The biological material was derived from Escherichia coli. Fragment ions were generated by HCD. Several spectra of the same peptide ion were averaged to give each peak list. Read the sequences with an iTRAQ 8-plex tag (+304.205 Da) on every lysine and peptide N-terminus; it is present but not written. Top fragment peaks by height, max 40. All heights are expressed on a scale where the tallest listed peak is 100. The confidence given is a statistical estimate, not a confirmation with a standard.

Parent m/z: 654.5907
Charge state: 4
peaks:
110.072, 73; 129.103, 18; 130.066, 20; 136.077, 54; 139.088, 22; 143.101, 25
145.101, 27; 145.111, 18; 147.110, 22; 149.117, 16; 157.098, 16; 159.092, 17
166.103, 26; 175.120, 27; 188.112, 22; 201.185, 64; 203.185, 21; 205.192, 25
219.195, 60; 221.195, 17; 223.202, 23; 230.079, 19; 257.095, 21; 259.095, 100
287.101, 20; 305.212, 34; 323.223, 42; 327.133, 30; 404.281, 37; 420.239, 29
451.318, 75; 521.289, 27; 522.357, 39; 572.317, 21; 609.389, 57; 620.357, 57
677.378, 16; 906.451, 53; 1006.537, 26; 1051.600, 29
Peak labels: y1+ +K 451.318; y2+ +A 522.357; y3+ +S 609.389; b1+ +D 420.239; b2+ +T 521.289; b3+ +V 620.357; b4+ +G 677.378; b6+ +NN(deam) 906.451; internal GNN(deam) 287.101; internal DNP 327.133; imm. Y 136.077; cleaved tag 305.212
Possible peptides: {"DTVGNN(deam)IGVYDNPNDLSAK": "60%", "DTVGN(deam)NIGVYDNPNDLSAK": "25%"}
Same sequence; the site is what is uncertain.
Protein match: Formate dehydrogenase-O iron-sulfur subunit (fdoH, P0AAJ5)
Position in protein: 57-75
Taxon: Escherichia coli